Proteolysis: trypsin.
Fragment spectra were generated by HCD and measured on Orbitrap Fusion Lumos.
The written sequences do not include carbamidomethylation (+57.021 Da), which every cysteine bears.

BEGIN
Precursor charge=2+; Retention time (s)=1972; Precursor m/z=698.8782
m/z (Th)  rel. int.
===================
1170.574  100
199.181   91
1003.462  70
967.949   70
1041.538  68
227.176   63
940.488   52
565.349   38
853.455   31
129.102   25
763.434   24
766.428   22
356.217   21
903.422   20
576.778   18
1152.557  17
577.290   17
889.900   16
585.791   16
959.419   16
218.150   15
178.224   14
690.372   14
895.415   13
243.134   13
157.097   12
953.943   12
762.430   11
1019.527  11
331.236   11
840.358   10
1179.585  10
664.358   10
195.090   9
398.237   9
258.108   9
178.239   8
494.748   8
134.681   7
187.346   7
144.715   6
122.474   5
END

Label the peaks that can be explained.
218.150  y2 +AK
331.236  y3 +L
565.349  y5 +PH
766.428  y7 +SN
853.455  y8 +S
940.488  y9 +S
1041.538  y10 +T
1170.574  y11 +E
585.791  y11^2+
227.176  b2 +IL
356.217  b3 +E
1179.585  b11
129.102  y1-18
1152.557  y11-18
576.778  y11-18^2+
199.181  a2
690.372  precursor-17^2+
243.134  int(LE)

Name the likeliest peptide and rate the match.
ILETSSSNPHLAK, near certain

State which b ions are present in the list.
b2, b3 and b11.

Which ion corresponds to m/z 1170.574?
m/z 1170.574 represents y11, namely the last 11 residues (ETSSSNPHLAK), charge 1+.

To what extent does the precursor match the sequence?
The mass error is +4.3 ppm, as the calculated m/z is 698.8752.